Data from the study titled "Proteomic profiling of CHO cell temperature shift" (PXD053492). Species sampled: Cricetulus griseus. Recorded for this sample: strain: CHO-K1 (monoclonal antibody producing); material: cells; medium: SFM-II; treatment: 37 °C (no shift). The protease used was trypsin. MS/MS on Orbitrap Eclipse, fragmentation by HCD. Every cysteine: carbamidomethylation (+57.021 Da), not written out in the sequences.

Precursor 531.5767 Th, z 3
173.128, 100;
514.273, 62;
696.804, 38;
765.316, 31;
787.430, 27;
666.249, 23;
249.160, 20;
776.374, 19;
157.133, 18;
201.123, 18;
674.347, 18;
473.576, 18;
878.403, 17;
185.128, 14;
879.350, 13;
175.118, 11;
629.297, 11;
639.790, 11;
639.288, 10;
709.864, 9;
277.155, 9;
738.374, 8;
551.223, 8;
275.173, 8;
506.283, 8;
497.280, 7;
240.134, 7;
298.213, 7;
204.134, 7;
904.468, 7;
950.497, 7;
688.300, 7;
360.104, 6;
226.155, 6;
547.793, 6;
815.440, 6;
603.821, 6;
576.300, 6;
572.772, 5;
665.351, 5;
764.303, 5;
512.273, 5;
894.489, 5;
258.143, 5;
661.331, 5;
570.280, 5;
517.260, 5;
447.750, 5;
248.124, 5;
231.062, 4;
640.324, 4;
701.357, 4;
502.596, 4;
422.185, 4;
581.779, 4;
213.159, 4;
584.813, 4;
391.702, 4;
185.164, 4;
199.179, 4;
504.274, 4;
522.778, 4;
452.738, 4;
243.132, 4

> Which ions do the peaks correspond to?
175.118 -> y1 +R | 514.273 -> y4 +PNQ | 629.297 -> y5 +D | 776.374 -> y6 +F | 904.468 -> y7 +K | 452.738 -> y7++ | 517.260 -> y8++ +E | 581.779 -> y9++ +E | 639.288 -> y10++ +D | 696.804 -> y11++ +D | 201.123 -> b2 +SL | 572.772 -> y9-H2O++ | 688.300 -> y11-NH3++ | 173.128 -> a2 | 231.062 -> internal DD | 240.134 -> internal EK-H2O | 258.143 -> internal EK | 360.104 -> internal DDE | 639.790 -> y10++ isotope

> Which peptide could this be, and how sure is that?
{"SLDDEEKFDPNQR": 0.99}
Likely also present: ALIVDESCR (2+, m/z 531.76): 185.128 -> b2 | 298.213 -> b3 | 422.185 -> y3 | 551.223 -> y4 | 666.249 -> y5 | 765.316 -> y6 | 878.403 -> y7